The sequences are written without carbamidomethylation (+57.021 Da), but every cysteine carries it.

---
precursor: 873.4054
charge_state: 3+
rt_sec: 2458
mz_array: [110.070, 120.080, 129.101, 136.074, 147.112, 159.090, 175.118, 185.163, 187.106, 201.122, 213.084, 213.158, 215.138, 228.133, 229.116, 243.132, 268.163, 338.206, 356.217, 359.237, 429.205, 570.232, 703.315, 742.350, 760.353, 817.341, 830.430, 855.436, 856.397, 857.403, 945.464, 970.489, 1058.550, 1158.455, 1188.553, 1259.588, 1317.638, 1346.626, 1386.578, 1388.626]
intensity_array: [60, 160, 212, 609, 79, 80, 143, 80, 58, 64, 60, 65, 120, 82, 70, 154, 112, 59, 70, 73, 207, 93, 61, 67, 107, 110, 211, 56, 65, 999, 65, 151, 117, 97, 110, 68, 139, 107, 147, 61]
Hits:
1. IVDTNCNPDEIDYVIPGNDDAIR (good, 90%)
PTMs: only the fixed ones | Backbone bonds with an ion: 9 of 22 | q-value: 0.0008 | Order taken from the database: I1-V2, D3-N7, P8-E10, I11-D12, Y13-V14, G17-D20, A21-I22
Assigned peaks: 857.403 y8 | 136.074 imm(Y) | 429.205 y8(2+) | 243.132 int. EI | 970.489 y9 | 1386.578 b12 | 175.118 y1 | 215.138 int. EI-CO | 268.163 int. IPG | 817.341 b7 | 760.353 y7 | 1158.455 b10 | 570.232 int. PDEID | 185.163 a2 | 359.237 y3 | 229.116 int. ID | 742.350 y7-H2O | 213.158 b2 | 201.122 int. ID-CO | 213.084 int. PD

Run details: Experimental condition: organism: human gut metagenome; material: feces (ex vivo cultured gut microbiota). Protease for the digest: trypsin. The spectra come from Orbitrap Exploris 480, and fragmentation was by HCD.